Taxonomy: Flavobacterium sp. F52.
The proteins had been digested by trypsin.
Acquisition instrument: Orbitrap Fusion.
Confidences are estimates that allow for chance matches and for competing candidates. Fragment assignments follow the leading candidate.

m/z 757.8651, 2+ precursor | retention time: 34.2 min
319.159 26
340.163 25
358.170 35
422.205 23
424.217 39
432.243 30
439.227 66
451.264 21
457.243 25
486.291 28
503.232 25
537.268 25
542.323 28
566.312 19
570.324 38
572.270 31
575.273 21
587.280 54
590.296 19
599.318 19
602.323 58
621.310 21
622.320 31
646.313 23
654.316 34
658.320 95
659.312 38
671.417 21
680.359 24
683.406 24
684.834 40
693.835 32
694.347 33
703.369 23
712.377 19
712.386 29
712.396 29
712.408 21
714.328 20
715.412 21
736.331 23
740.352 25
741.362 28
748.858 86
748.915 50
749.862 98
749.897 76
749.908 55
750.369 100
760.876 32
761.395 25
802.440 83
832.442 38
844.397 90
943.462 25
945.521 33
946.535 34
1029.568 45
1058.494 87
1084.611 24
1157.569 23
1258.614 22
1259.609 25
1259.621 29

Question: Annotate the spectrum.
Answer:
424.217	y3 +YNK
587.280	y4 +Y
658.320	y5 +A
844.397	y6 +W
943.462	y7 +V
1058.494	y8 +D
1157.569	y9 +V
1258.614	y10 +T
693.835	y11++ +Q
358.170	b4
457.243	b5 +V
572.270	b6 +D
684.834	y11-H2O++
340.163	b4-H2O
439.227	b5-H2O
654.316	b7-NH3
748.858	precursor-H2O++
1259.609	y10 isotope
1259.621	y10 isotope

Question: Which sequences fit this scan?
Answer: AGQTVDVWAYYNK (99%)

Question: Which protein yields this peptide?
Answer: Putative beta-galactosidase (NU08_1762, A0A444W106, Flavobacterium anhuiense), residues 635 to 647.